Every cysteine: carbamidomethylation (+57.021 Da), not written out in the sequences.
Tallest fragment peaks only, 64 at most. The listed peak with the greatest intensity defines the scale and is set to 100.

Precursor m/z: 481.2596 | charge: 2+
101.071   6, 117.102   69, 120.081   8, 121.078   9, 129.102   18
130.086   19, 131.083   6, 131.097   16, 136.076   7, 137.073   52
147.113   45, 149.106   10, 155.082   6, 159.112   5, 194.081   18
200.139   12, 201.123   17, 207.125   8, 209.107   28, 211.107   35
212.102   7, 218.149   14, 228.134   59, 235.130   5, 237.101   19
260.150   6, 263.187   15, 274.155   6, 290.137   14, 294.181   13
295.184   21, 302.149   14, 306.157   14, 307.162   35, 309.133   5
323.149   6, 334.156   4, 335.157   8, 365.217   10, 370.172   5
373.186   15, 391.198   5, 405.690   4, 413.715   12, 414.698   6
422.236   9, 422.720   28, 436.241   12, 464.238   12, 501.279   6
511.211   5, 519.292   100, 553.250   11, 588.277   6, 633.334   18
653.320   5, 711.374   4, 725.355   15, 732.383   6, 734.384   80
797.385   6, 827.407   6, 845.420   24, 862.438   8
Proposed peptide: VQTNPGFAK, probability 99%
Modifications: none
Theoretical neutral mass: 960.5029 Da
Mass error: +1.8 ppm
Observed mass: 960.505 Da
Order not fixed by the main ion series: none
Annotation: 101.071 (immonium Q) | 120.081 (immonium F) | 129.102 (y1-H2O) | 130.086 (y1-NH3) | 147.113 (y1) | 155.082 (int PG) | 200.139 (a2) | 201.123 (y2-NH3) | 211.107 (b2-NH3) | 212.102 (int NP) | 218.149 (y2) | 228.134 (b2) | 260.150 (y5^2) | 302.149 (int PGF) | 365.217 (y3) | 370.172 (int TNPG) | 373.186 (int PGFA) | 422.236 (y4) | 422.720 (y8-H2O^2) | 519.292 (y5) | 633.334 (y6) | 734.384 (y7) | 797.385 (b8-H2O) | 845.420 (y8-NH3) | 862.438 (y8)

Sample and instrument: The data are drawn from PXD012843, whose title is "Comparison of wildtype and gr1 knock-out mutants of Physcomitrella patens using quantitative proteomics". Origin (species): Physcomitrium patens. Recorded for this sample: material: protonema; treatment: low light; mixed genotypes: wild type background (plastid roGFP2 sensor line) and gr1 knockout. Enzyme: trypsin. Note that the data were acquired on Q Exactive with HCD fragmentation.